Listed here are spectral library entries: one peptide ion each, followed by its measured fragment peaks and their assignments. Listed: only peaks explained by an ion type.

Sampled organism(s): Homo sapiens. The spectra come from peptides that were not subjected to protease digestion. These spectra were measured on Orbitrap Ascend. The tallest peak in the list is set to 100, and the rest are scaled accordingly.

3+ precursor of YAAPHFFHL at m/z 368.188
797.412,43% "y6";
700.355,57% "y5";
666.315,19% "internal-PHFFH";
569.263,21% "internal-HFFH";
563.297,14% "y4";
470.244,10% "y8 2+";
432.203,12% "internal-HFF";
416.230,7% "y3";
269.162,16% "y2";
235.120,21% "internal-PH";
207.125,5% "internal-PH-CO";
207.113,12% "a2";
136.076,100% "imm Y";
132.102,9% "y1";
120.081,20% "imm F";
110.071,24% "imm H"
Chance of being right: 99%